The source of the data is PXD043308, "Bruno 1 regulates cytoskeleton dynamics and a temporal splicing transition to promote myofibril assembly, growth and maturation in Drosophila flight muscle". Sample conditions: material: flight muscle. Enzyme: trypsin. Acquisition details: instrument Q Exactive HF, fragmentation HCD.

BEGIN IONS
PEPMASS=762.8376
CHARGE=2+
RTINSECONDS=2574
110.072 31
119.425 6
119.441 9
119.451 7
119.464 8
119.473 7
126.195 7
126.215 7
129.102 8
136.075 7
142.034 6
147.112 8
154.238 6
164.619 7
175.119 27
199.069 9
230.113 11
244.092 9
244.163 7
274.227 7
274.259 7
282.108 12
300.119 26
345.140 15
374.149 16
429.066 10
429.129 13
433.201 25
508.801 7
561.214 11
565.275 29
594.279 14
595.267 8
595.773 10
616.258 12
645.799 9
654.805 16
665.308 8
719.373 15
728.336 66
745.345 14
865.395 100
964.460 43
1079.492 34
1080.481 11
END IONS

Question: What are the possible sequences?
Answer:
#1 DTTQDVHYENFR 0.99

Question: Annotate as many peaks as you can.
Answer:
m/z 110.072: imm. H
m/z 136.075: imm. Y
m/z 175.119: y(1)
m/z 199.069: b(2)-18
m/z 230.113: TQ internal
m/z 244.092: QD internal
m/z 300.119: b(3)-18
m/z 345.140: TQD internal
m/z 433.201: y(6)^2
m/z 561.214: b(5)
m/z 565.275: y(4)
m/z 595.267: y(9)-18^2
m/z 595.773: y(9)-18^2 13C
m/z 645.799: y(10)-18^2
m/z 654.805: y(10)^2
m/z 728.336: y(5)
m/z 865.395: y(6)
m/z 964.460: y(7)
m/z 1079.492: y(8)